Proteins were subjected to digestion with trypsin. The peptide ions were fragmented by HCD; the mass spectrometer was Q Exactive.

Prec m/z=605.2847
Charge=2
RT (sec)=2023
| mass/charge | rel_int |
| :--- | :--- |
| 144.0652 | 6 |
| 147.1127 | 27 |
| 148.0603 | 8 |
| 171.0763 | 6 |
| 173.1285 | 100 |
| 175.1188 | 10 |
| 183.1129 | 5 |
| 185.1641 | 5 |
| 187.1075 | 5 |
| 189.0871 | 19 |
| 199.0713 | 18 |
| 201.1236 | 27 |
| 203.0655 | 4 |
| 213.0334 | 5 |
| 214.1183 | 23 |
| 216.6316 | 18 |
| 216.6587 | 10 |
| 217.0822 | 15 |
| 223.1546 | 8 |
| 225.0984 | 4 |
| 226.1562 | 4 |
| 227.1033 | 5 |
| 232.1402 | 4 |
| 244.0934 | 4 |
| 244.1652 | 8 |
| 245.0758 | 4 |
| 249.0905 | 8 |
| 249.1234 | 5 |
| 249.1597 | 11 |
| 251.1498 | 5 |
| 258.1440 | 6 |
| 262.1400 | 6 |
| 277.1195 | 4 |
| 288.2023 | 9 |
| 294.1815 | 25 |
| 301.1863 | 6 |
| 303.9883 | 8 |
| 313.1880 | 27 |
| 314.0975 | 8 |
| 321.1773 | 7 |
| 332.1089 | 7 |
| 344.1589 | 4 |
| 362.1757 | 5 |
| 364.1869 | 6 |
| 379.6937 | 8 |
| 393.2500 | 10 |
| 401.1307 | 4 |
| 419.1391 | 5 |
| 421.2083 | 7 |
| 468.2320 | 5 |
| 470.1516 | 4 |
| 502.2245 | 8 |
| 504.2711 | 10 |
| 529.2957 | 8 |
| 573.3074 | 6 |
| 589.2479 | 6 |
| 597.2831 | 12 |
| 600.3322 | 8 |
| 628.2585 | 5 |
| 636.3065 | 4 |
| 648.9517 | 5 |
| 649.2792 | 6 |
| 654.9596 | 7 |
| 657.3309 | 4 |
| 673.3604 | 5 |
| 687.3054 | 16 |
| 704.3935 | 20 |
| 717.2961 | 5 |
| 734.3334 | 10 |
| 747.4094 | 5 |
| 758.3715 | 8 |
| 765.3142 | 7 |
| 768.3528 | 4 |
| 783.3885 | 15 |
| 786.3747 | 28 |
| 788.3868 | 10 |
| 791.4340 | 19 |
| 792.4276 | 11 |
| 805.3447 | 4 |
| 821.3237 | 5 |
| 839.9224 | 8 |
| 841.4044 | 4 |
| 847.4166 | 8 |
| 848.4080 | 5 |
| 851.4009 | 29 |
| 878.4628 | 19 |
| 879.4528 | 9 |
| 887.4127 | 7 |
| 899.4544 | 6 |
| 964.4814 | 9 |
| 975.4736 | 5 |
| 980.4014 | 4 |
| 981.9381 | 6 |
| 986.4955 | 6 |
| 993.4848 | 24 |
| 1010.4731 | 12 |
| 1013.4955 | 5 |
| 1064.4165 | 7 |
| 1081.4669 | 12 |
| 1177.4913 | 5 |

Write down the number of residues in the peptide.
Number of residues: 11.

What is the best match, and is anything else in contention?
DTDSSVTSEIR (0.99)

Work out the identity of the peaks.
175.1188 is y(1), 189.0871 is a(2), 199.0713 is b(2)-H2O, 217.0822 is b(2), 288.2023 is y(2), 314.0975 is b(3)-H2O, 332.1089 is b(3), 401.1307 is b(4)-H2O, 419.1391 is b(4), 504.2711 is y(4), 704.3935 is y(6), 791.4340 is y(7), 878.4628 is y(8), 975.4736 is y(9)-H2O, 993.4848 is y(9)

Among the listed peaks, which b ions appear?
b2, b3 and b4.

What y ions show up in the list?
y1, y2, y4, y6, y7, y8 and y9.

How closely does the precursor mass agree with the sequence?
The mass error is +2.3 ppm, as the calculated m/z is 605.2833.

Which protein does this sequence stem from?
Lipolysis stimulated lipoprotein receptor (LSR, A0A3Q1MSQ4), residues 369 to 379.